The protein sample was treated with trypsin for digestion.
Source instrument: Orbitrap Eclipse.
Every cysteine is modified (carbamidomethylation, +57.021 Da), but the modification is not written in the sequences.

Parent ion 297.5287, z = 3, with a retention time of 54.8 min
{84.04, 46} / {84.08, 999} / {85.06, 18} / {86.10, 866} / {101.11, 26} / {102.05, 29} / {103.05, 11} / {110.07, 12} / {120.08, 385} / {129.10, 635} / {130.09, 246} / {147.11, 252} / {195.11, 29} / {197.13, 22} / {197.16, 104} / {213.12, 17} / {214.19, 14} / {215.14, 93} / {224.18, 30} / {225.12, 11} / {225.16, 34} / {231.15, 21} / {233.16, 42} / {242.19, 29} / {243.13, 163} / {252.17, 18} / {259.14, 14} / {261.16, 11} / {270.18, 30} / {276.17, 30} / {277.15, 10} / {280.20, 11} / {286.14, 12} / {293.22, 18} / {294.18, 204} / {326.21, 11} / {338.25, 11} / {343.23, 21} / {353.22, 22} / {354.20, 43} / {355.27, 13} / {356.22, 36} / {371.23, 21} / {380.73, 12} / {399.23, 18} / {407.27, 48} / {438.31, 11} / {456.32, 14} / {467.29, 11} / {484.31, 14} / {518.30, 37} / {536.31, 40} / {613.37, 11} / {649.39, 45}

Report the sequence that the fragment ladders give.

The precursor, m/z 297.5287 with charge state 3+, has neutral mass 889.564 Da.

Beginning at water plus a proton (19.018), read the y ions from the C-terminus:
y1 147.11: +128.09 = K
y2 294.18: +147.07 = F
y3 407.27: +113.09 = L/I
y4 536.31: +129.04 = E
y5 649.39: +113.08 = L/I
Intact peptide (MH+) less the final y ion: 241.18 = a gap that may be K + L/I (this step gives no order)

b series, read from the N-terminus, starting from a proton (1.007):
b2 242.19: +241.18 = a gap that may be K + L/I (this step gives no order)
b3 355.27: +113.08 = L/I
b4 484.31: +129.04 = E
MH+ minus water minus the last b ion: 388.25 = a gap that this step does not resolve

Sequence with mass gaps: [241.18]LELFK. Mass does not tell L from I, so L stands for either.

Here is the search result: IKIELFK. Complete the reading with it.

IK weighs 241.179, for the gap of 241.18.
Calculated mass 889.564 Da; observed 889.564 Da.

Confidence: 99%
Annotation:
  147.11 y1 +K
  294.18 y2 +F
  407.27 y3 +L
  536.31 y4 +E
  649.39 y5 +I
  242.19 b2 +IK
  355.27 b3 +I
  484.31 b4 +E
  129.10 y1-H2O
  130.09 y1-NH3
  276.17 y2-H2O
  277.15 y2-NH3
  518.30 y4-H2O
  380.73 y6-NH3 2+
  224.18 b2-H2O
  225.16 b2-NH3
  338.25 b3-NH3
  467.29 b4-NH3
  214.19 a2
  456.32 a4
  215.14 int. IE-CO
  225.12 int. IE-H2O
  233.16 int. LF-CO
  243.13 int. IE
  261.16 int. LF
  353.22 int. KIE-H2O
  356.22 int. IEL
  371.23 int. KIE
  84.04 E-H2O immonium
  84.08 K-NH3 immonium
  86.10 L/I immonium
  101.11 K immonium
  102.05 E immonium
  120.08 F immonium